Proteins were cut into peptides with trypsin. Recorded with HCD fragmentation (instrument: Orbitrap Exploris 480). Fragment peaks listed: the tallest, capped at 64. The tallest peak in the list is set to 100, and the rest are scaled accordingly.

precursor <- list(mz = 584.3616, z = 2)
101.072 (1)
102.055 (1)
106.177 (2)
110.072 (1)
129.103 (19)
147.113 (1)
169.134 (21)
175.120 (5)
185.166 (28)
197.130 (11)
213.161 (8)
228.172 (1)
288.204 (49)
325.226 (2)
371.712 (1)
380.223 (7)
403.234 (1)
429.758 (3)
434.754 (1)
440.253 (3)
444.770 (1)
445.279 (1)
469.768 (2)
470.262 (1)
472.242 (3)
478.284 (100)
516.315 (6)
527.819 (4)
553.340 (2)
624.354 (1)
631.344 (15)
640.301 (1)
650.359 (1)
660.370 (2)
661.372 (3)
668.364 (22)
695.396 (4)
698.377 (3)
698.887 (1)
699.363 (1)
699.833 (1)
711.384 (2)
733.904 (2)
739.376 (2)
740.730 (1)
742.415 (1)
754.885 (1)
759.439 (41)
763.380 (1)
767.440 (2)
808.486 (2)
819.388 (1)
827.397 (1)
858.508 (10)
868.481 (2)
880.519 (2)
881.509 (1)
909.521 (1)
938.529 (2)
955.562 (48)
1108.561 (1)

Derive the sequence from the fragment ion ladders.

Precursor neutral mass is 1166.709 Da (m/z 584.3616, charge state 2+).

y ions, from the C-terminus, starting at water plus a proton (19.018):
y1 175.120: +156.102 = R
y2 288.204: +113.084 = L/I
y3 403.234: +115.030 = D
y4 516.315: +113.081 = L/I
y5 631.344: +115.029 = D
y6 759.439: +128.095 = K
y7 858.508: +99.069 = V
y8 955.562: +97.054 = P
Last y ion to MH+: 212.15 = a gap that may be L/I + V (this step gives no order)

Here is the b series, read from the N-terminus and starting from a proton (1.007):
b2 213.161: +212.154 = a gap that may be L/I + V (this step gives no order)
b ion 880.519: +667.358 = a gap, left open
Subtract the last b ion from the whole peptide (MH+, less water): 269.19 = a gap that may be L/I + R (this step gives no order)

The steps fix [212.154]PVKDLDLR, where a mass stands for residues that they leave open. Mass does not tell L from I, so L stands for either.

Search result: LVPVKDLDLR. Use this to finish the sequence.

- LV: calculated 212.152, observed 212.154
Its calculated mass is 1166.702 Da, and the precursor gives 1166.709.

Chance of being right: 99%
Fragment ions:
* 478.284 = y8(2+)
* 288.204 = y2
* 955.562 = y8
* 759.439 = y6
* 185.166 = a2
* 668.364 = internal PVKDLD
* 169.134 = internal VP-CO
* 631.344 = y5
* 197.130 = internal VP
* 858.508 = y7
* 213.161 = b2
* 380.223 = y6(2+)
* 516.315 = y4
* 175.120 = y1
* 527.819 = y9(2+)
* 429.758 = y7(2+)
* 472.242 = internal KDLD
* 440.253 = internal PVKD
* 880.519 = b8
* 325.226 = internal PVK
* 469.768 = y8-NH3(2+)
* 553.340 = internal PVKDL
* 938.529 = y8-NH3
* 371.712 = y6-NH3(2+)
* 403.234 = y3
* 742.415 = y6-NH3
* 228.172 = internal VK